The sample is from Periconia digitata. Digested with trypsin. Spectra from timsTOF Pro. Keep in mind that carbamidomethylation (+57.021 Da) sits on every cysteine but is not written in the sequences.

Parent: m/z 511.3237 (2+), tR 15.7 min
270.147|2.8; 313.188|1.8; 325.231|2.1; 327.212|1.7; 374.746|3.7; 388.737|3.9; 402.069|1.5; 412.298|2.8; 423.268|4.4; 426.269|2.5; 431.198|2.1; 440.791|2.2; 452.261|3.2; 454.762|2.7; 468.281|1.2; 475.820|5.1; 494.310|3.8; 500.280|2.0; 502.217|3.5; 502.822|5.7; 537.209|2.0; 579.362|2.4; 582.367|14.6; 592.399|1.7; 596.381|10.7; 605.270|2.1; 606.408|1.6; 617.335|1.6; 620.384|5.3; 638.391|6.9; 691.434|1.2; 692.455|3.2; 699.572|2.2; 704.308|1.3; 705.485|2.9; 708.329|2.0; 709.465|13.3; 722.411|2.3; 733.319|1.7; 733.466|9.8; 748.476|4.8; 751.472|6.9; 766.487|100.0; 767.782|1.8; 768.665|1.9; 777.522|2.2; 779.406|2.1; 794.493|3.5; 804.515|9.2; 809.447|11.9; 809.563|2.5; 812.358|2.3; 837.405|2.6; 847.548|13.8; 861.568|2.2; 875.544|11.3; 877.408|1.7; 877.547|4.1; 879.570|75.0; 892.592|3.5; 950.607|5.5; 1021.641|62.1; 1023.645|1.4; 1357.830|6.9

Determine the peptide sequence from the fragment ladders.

The neutral mass calculated from the precursor m/z 511.3237 and charge 2+ is 1020.633 Da.

With water plus a proton (19.018) as the starting point, the y ladder from the C-terminus reads:
y? 596.381: +577.363 = an unresolved gap
y? 709.465: +113.084 = L/I
y? 766.487: +57.022 = G
y? 879.570: +113.083 = L/I
y? 950.607: +71.037 = A
Beyond the last y ion, up to the whole peptide (MH+): 71.03 = A

b-ion ladder, read starting at the N-terminus, from a single proton (1.007):
b? 313.188: +312.181 = an unresolved gap
b? 426.269: +113.081 = L/I
b? 582.367: +156.098 = R
b? 875.544: +293.177 = maybe H + R; order not shown
Taking water and the last b ion from MH+ leaves 128.09 = K

These steps get as far as AALGLR[293.177 Da]K, leaving the gaps open. Leu and Ile weigh the same, so both are written L.

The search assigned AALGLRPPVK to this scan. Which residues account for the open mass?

Gap 293.177 -> PPV (293.174)
Its calculated mass is 1020.644 Da, and the precursor gives 1020.633.

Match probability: 99%
Fragment annotation: {"y5": 596.381, "y6": 709.465, "y7": 766.487, "y8": 879.570, "y9": 950.607, "b4": 313.188, "b5": 426.269, "b6": 582.367, "b8++": 388.737, "b9": 875.544, "y5-NH3": 579.362, "a9": 847.548, "precursor-NH3++": 502.822, "precursor": 1021.641, "internal GLR": 327.212}